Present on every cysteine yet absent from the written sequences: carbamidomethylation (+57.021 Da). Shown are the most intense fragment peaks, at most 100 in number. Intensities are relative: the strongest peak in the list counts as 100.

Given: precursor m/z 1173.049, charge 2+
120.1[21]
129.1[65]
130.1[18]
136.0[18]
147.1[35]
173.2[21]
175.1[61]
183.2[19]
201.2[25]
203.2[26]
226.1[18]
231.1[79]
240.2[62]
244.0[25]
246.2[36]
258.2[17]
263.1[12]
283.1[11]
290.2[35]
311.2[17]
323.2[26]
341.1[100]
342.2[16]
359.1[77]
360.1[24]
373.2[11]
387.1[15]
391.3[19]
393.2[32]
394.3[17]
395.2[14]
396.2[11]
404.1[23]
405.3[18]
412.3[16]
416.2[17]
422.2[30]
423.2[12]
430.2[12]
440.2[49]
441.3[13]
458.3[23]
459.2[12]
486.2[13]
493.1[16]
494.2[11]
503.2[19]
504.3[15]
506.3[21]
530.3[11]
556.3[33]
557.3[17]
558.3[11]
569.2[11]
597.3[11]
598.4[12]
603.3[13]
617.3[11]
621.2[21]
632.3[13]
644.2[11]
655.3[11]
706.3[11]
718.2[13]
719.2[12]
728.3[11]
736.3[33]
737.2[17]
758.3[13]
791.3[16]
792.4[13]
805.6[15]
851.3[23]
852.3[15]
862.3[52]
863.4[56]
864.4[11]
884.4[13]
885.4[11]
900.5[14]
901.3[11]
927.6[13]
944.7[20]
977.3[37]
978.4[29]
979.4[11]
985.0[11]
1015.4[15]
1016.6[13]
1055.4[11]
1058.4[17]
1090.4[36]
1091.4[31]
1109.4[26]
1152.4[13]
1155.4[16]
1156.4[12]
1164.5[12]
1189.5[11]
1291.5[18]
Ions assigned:
ion	m/z
y1 +K	147.1
y2 +V	246.2
y3 +F	393.2
y4 +Y	556.3
y5 +V	655.3
y7 +MN	900.5
y8 +D	1015.4
y9 +H	1152.4
y14^2	805.6
y15^2 +D	863.4
b3 +GTV	258.2
b4 +T	359.1
b5 +V	458.3
b6 +Y	621.2
b7 +D	736.3
y1-H2O	129.1
b4-H2O	341.1
b5-H2O	440.2
b6-H2O	603.3
b7-H2O	718.2
a5	430.2
imm. F	120.1
imm. Y	136.0
b4 isotope	360.1
b5-H2O isotope	441.3
b7 isotope	737.2
Candidates, best first:
1. GTVTVYDSQGNAHDMNVYFVK - 0.99
PTMs: none
Formula: C103H153N27O34S
Theoretical neutral mass: 2344.0794 Da
Share of listed intensity explained: 35%
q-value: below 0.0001
Measured neutral mass: 2344.083 Da

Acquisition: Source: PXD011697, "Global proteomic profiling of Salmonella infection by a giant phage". The biological material was derived from Salmonella phage SPN3US. The sample: material: cells; medium: M9CA medium with glucose. The peptides result from digestion with trypsin. Tandem mass spectra were obtained on Orbitrap Fusion Lumos. Expect fragment mass errors of up to 0.5 m/z.